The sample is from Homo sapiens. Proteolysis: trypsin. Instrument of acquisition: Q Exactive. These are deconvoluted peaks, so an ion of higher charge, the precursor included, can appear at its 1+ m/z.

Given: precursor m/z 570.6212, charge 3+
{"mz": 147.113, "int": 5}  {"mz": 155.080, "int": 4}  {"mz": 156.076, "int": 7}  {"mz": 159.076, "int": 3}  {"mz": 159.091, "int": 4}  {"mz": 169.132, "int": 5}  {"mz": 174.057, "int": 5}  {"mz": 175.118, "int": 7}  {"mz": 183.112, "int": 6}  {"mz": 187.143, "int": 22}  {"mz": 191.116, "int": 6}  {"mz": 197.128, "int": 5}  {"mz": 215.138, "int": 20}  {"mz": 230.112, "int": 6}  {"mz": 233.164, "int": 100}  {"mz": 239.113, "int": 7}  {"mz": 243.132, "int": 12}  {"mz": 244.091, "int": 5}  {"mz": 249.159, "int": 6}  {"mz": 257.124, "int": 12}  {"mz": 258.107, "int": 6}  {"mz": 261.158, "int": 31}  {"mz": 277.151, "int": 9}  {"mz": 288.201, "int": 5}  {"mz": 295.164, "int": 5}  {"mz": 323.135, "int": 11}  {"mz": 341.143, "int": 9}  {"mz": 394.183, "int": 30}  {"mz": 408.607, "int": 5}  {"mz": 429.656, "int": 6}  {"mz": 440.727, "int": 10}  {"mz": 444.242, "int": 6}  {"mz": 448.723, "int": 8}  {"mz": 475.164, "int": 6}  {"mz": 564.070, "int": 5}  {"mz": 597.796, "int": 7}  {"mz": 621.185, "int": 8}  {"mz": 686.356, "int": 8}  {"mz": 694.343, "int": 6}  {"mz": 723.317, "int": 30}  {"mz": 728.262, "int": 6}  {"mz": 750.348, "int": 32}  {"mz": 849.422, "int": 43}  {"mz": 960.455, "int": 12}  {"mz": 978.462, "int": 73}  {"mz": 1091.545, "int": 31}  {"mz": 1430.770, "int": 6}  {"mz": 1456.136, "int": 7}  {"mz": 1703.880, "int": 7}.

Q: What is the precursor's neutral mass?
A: Computed: 1708.842 Da. Method: (m/z − 1.00728) × 3.

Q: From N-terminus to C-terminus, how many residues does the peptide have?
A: It has 15 residues.

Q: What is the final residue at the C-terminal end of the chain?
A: H (histidine).

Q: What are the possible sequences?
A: FLEGATIEVDQIHTH
ID confidence: 99%
Competing matches: none in contention

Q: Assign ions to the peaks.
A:
  233.164 a2
  978.462 y8
  849.422 y7
  750.348 y6
  261.158 b2
  1091.545 y9
  394.183 y3
  187.143 TI-CO internal
  215.138 TI internal
  243.132 LE internal
  257.124 y2
  960.455 y8-H2O
  156.076 y1
  239.113 y2-H2O
  230.112 GAT internal
  258.107 EGA internal
  244.091 DQ internal
  197.128 TI-H2O internal

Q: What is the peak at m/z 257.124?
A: m/z 257.124 is assigned as y2, that is, the last 2 residues (TH), charge 1+.

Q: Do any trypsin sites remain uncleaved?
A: The peptide contains none.